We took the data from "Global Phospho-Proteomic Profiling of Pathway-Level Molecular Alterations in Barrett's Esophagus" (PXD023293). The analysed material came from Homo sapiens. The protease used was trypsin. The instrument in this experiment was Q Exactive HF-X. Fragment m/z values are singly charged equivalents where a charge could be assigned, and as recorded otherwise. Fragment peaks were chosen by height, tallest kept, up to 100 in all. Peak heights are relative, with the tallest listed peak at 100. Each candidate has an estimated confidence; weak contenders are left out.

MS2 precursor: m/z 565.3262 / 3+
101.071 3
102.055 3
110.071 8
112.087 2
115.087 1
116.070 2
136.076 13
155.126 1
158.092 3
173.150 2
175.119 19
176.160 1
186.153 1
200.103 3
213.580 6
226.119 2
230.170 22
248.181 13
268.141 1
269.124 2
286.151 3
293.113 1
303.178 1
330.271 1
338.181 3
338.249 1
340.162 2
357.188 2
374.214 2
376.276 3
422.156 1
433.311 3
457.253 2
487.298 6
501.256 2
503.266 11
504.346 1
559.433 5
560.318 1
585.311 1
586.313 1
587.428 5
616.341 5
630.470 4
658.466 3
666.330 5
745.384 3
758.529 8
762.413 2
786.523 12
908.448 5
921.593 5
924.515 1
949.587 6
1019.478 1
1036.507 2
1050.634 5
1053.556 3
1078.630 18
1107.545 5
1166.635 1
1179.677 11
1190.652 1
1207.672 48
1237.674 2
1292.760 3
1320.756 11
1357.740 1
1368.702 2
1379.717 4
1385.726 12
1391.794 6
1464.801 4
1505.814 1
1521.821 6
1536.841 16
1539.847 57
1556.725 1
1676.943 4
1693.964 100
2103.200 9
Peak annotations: immonium Q = 101.071 | immonium E = 102.055 | immonium R-17 = 112.087 | immonium Y = 136.076 | y1-17 = 158.092 | y1 = 175.119 | whole tag = 230.170 | y2-17 = 286.151 | y2 = 303.178 | y3-17 = 357.188 | y3 = 374.214 | internal-YEE = 422.156 | y4 = 487.298 | a1 = 559.433 | b1 = 587.428 | y5 = 616.341 | a2 = 630.470 | b2 = 658.466 | y6 = 745.384 | a3 = 758.529 | b3 = 786.523 | y7 = 908.448 | a4 = 921.593 | b4 = 949.587 | y8-17 = 1019.478 | y8 = 1036.507 | a5 = 1050.634 | b5 = 1078.630 | y9 = 1107.545 | a6 = 1179.677 | b6-17 = 1190.652 | b6 = 1207.672 | a7 = 1292.760 | b7 = 1320.756 | b8 = 1391.794 | prec = 1693.964
Suggested sequence: [+229.1629]-K[+229.1629]AQYEEIAQR (high)
Precursor mass error: +0.2 ppm
Explained intensity: 63%
Cleavages seen: 9 of 9
Neutral mass: 1692.957 Da
Specificity: one end was not made by the enzyme
Residues the ladder does not order: none